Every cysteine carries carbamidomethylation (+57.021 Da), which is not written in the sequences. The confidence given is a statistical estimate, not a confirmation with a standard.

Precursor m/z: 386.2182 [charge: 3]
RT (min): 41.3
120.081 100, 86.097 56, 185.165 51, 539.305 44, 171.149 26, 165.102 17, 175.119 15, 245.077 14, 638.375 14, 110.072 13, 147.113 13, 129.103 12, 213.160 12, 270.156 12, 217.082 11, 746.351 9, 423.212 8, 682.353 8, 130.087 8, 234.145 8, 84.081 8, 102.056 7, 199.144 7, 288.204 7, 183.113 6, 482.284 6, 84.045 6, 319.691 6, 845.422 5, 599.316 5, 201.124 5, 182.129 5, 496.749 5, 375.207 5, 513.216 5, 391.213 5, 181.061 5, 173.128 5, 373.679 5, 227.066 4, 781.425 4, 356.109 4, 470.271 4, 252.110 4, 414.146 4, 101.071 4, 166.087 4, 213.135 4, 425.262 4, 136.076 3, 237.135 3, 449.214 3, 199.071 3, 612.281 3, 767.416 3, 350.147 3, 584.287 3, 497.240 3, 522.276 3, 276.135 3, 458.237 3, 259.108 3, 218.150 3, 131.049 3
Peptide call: VIVVM(ox)EHVSK - 99%
Explained intensity: 40%; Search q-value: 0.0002; Source protein: Probable succinyl-CoA:3-ketoacid coenzyme A transferase, mitochondrial (C05C10.3, Q09450); Observed mass: 1155.633 Da
Peak annotations: y1 (147.113), y2 (234.145), y4 (470.271), y5 (599.316), y6 (746.351), y6 2+ (373.679), y7 (845.422), y7 2+ (423.212), b2 (213.160), y1-H2O (129.103), y1-NH3 (130.087), y6-CH4SO (682.353), y7-CH4SO (781.425), y7-CH4SO 2+ (391.213), a2 (185.165), internal-M(ox)EH (414.146), internal-VM(ox)EH (513.216), immonium E-H2O (84.045), immonium K-NH3 (84.081), immonium L/I (86.097), immonium E (102.056), immonium H (110.072)

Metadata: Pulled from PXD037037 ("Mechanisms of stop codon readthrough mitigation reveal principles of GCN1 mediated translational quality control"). The study's record names Caenorhabditis elegans and Homo sapiens. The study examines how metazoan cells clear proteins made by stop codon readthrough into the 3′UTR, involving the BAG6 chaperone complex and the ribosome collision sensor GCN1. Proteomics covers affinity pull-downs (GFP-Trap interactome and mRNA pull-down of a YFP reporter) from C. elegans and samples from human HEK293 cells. Protease for the digest: trypsin. Instrument: Q Exactive HF, HCD.